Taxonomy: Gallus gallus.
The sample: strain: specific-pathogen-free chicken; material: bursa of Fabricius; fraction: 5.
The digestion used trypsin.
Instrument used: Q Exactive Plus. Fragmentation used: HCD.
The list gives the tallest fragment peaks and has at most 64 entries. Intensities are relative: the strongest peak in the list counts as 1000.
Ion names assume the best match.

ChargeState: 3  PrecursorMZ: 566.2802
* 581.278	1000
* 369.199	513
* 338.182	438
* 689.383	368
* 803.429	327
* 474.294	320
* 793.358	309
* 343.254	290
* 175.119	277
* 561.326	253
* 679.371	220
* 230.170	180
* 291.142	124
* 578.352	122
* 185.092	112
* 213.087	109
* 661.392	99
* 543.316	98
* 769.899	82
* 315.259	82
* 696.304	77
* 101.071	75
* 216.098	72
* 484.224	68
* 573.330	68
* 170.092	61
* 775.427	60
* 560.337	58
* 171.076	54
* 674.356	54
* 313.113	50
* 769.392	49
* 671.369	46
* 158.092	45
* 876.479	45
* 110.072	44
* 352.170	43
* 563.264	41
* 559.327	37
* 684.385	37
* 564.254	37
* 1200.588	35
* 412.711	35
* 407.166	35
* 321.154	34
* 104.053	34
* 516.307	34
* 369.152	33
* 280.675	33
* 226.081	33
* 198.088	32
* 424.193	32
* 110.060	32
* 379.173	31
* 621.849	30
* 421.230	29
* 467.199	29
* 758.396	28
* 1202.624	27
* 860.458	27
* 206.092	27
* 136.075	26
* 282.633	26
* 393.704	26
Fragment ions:
101.07 immonium Q
104.05 immonium M
110.07 immonium H
158.09 y1-NH3
175.12 y1
185.09 internal-PD-CO
198.09 internal-SQ-H2O
213.09 internal-PD
216.10 internal-SQ
230.17 whole tag
282.63 y5-NH3^2
291.14 y5^2
315.26 a1
343.25 b1
352.17 y3-NH3
369.20 y3
407.17 internal-PDGH
467.20 y4-NH3
474.29 b2
484.22 y4
543.32 b3-H2O
561.33 b3
563.26 y5-H2O
564.25 y5-NH3
581.28 y5
661.39 a4
671.37 b4-H2O
689.38 b4
696.30 y6
775.43 a5
793.36 y7
803.43 b5
Interpretation: (+229.16)-LMSQNTPDPDGHR (confidence 0.99)
Molecular formula: C67[13C]4H114N21[15N]O24S; Monoisotopic mass: 1695.8202 Da; Precursor error: -0.8 ppm; Explained intensity: 73%; Backbone bonds with an ion: 11 of 12; Protein: 3-hydroxyacyl-CoA dehydrogenase type-2 (HSD17B10, A0A8V0X2T8); Location: 295-307; Taxon: Gallus gallus; Order taken from the database: G11-H12